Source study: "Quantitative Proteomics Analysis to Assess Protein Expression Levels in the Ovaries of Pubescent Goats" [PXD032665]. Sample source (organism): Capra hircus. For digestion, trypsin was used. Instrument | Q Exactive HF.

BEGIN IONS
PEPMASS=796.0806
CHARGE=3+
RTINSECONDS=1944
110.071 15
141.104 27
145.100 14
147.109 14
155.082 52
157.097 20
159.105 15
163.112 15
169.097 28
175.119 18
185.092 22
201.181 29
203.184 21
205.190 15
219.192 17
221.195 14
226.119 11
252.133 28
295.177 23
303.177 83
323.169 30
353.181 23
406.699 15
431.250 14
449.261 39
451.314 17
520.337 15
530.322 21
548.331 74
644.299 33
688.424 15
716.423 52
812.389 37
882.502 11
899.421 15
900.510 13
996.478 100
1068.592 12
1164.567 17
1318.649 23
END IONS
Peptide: [iTRAQ8plex]-GSVPAPSPAPGPAPSPAPEDQR, secure
Modified residues: an iTRAQ 8-plex tag on the N-terminus | Molecular formula: C97[13C]7H164N29[15N]O34 | Mass error: -1.3 ppm | Backbone bonds with an ion: 12 of 21 | Source protein: Paralemmin-1 (PALM, A0A8C2S6K1) | Organism: Capra hircus | Measured neutral mass: 2385.220 Da | Residues whose order the peaks leave open: G1-S2, P4-A5, P6-S7, P8-A9, P10-G11, P12-A13, P16-A17, P18-D20
Ions assigned:
* 141.104 = PA-CO internal
* 155.082 = PG internal
* 157.097 = PS-CO internal
* 169.097 = PA internal
* 175.119 = y1
* 185.092 = PS internal
* 226.119 = APG internal
* 252.133 = PGP internal
* 303.177 = y2
* 323.169 = PAPG internal
* 353.181 = PAPS internal
* 406.699 = y7^2
* 431.250 = b2-H2O
* 449.261 = b2
* 520.337 = a3
* 530.322 = b3-H2O
* 548.331 = b3
* 644.299 = y5
* 688.424 = a5
* 716.423 = b5
* 812.389 = y7
* 882.502 = b7-H2O
* 899.421 = y8
* 900.510 = b7
* 996.478 = y9
* 1068.592 = b9
* 1164.567 = y11
* 1318.649 = y13